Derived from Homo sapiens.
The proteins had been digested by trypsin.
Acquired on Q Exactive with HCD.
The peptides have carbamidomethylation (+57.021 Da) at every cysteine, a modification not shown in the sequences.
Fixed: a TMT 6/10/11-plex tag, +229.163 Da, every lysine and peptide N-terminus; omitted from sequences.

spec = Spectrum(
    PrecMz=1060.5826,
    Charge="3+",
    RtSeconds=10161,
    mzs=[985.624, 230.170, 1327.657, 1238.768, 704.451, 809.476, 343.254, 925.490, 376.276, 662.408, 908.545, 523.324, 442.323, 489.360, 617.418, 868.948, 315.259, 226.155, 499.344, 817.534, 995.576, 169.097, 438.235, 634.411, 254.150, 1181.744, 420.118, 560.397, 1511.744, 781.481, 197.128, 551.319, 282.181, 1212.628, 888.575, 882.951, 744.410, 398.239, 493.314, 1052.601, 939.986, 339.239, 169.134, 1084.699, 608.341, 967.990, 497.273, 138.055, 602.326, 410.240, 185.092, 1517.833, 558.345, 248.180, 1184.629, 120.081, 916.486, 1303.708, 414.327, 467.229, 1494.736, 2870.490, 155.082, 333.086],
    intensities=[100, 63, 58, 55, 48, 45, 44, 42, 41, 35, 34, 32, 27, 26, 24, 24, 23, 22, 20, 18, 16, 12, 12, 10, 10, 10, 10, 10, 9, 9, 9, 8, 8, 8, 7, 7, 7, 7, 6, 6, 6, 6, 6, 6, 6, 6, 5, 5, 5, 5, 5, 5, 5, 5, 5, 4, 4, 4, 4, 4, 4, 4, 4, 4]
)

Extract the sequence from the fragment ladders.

The neutral mass calculated from the precursor m/z 1060.5826 and charge 3+ is 3178.726 Da.

From the C-terminus, the y series, with water plus one proton (19.018) as its origin:
y1 376.276: +357.258 = K(+229.16)
y2 489.360: +113.084 = L/I
y3 560.397: +71.037 = A
y4 617.418: +57.021 = G
y5 704.451: +87.033 = S
y6 817.534: +113.083 = L/I
y7 888.575: +71.041 = A
y8 985.624: +97.049 = P
y9 1084.699: +99.075 = V
y10 1181.744: +97.045 = P
y11 1238.768: +57.024 = G
Going from the last y ion to the whole peptide (MH+): 1940.97 = a gap, not read here

b series, reading in from the N-terminus, initial value a proton (1.007):
b1 343.254: +342.247 = L/I with the terminal +229.16
b2 442.323: +99.069 = V
b3 499.344: +57.021 = G
b4 662.408: +163.064 = Y
b5 809.476: +147.068 = F
b6 908.545: +99.069 = V
b7 995.576: +87.031 = S
b8 1052.601: +57.025 = G
b9 1212.628: +160.027 = C(+57.02)
b10 1327.657: +115.029 = D
b12 1511.744: +184.087 = perhaps P + S (order unknown)

b 1511.744 plus y 1238.768 differs from the neutral mass plus two protons by 430.23 = a gap, not read here

Partial sequence: LVGYFVSGCD<184.087><430.23>GPVPALSGALK. L is written for L/I.

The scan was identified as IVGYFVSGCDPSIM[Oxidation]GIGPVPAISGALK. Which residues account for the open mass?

184.087: PS, 184.085 by calculation
430.23: IM[Oxidation]GI, 430.225 by calculation
Whole peptide: calculated 3178.718 Da, measured 3178.726.

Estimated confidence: 0.99
Assigned peaks:
mz,ion
985.62,y8
230.17,cleaved tag
1327.66,b10
1238.77,y11
704.45,y5
809.48,b5
343.25,b1
376.28,y1
662.41,b4
908.55,b6
442.32,b2
489.36,y2
617.42,y4
315.26,a1
499.34,b3
817.53,y6
995.58,b7
169.10,internal PA
634.41,a4
254.15,internal GPV
1181.74,y10
420.12,internal SGCD
560.40,y3
1511.74,b12
781.48,a5
197.13,internal PV
282.18,internal PAI
1212.63,b9
888.58,y7
493.31,y8^2+
1052.60,b8
169.13,internal PV-28
1084.70,y9
497.27,internal PAISGA
185.09,internal PS
1184.63,a9
120.08,imm. F
414.33,a2
467.23,internal VGYF
155.08,internal GP
333.09,internal GCD